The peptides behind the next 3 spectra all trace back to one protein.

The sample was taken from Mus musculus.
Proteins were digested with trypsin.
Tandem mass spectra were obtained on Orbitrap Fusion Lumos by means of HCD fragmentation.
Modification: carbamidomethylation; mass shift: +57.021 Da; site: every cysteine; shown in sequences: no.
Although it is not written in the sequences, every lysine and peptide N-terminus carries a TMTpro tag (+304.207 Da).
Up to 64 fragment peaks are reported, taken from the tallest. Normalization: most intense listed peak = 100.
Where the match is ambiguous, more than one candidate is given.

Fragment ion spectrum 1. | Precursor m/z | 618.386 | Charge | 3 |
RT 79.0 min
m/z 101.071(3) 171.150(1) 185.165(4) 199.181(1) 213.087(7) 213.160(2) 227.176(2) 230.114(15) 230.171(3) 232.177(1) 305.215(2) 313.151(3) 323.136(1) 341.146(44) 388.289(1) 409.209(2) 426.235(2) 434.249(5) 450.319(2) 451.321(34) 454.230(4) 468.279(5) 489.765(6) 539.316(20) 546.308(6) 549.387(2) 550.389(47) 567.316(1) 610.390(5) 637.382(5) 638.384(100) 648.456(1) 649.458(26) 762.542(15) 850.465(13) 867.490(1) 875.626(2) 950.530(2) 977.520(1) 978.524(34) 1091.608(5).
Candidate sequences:
1. YAVPDQILVVK (99%)
Ion assignments:
  451.321 y1
  550.389 y2
  649.458 y3
  762.542 y4
  875.626 y5
  468.279 b1
  539.316 b2
  638.384 b3
  850.465 b5
  978.524 b6
  1091.608 b7
  610.390 a3
  950.530 a6
  185.165 internal-LV-CO
  199.181 internal-IL-CO
  213.087 internal-PD
  213.160 internal-LV
  227.176 internal-IL
  341.146 internal-PDQ
  454.230 internal-PDQI
  567.316 internal-PDQIL
  101.071 immonium Q
  305.215 tag ion

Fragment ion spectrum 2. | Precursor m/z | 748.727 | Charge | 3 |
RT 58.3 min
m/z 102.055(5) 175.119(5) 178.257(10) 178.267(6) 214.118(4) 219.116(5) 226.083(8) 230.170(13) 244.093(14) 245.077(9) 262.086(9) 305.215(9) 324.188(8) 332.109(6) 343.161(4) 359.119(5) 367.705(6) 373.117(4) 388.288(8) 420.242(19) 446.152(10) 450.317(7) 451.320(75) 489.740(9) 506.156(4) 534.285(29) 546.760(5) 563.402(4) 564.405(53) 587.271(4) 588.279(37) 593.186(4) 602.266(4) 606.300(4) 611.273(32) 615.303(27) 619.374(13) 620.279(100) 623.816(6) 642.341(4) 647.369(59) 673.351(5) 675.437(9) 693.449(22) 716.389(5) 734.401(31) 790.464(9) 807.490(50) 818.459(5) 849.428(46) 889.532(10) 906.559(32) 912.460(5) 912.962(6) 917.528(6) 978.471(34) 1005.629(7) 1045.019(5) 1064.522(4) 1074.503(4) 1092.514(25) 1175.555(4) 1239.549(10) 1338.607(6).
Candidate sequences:
1. DNISDENM(ox)VVNELK (99%)
Ion assignments:
  451.320 y1
  564.405 y2
  693.449 y3
  807.490 y4
  906.559 y5
  1005.629 y6
  420.242 b1
  534.285 b2
  647.369 b3
  734.401 b4
  849.428 b5
  978.471 b6
  1092.514 b7
  1239.549 b8
  1338.607 b9
  675.437 y3-H2O
  790.464 y4-NH3
  889.532 y5-NH3
  716.389 b4-H2O
  1074.503 b7-H2O
  1175.555 b8-CH4SO
  619.374 a3
  1064.522 a7
  214.118 internal-VN
  226.083 internal-EN-H2O
  244.093 internal-EN
  245.077 internal-DE
  262.086 internal-NM(ox)
  332.109 internal-SDE
  343.161 internal-VNE
  359.119 internal-DEN
  446.152 internal-SDEN
  506.156 internal-DENM(ox)
  102.055 immonium E
  305.215 tag ion

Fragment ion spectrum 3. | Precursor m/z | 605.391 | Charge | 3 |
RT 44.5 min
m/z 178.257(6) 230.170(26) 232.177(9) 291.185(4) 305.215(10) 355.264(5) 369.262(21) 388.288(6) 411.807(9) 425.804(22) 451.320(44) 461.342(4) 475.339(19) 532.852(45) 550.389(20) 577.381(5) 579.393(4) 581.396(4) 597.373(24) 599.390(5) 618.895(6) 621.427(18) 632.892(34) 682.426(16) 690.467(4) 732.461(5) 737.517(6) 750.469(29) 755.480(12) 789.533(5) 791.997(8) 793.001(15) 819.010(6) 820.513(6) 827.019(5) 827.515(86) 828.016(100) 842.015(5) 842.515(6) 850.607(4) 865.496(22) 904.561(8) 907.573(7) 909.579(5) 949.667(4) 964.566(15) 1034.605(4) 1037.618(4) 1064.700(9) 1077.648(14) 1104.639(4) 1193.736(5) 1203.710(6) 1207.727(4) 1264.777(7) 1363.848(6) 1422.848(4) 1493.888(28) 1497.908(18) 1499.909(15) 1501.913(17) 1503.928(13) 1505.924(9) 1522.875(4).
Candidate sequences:
1. KIVDEAVK (99%)
Ion assignments:
  451.320 y1
  550.389 y2
  621.427 y3
  750.469 y4
  865.496 y5
  964.566 y6
  1077.648 y7
  737.517 b1
  369.262 b1++
  850.607 b2
  425.804 b2++
  949.667 b3
  475.339 b3++
  1064.700 b4
  532.852 b4++
  1193.736 b5
  597.373 b5++
  1264.777 b6
  632.892 b6++
  1363.848 b7
  682.426 b7++
  732.461 y4-H2O
  599.390 prec-H2O+++
  305.215 tag ion

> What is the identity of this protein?
Acetyl-coenzyme A synthetase 2-like, mitochondrial (Acss1, Q99NB1).

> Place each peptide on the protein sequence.
KIVDEAVK (226-233), DNISDENMVVNELK (593-606), YAVPDQILVVK (616-626).

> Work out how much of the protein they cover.
The sequence coverage is 33 of 682 residues, equal to 5%.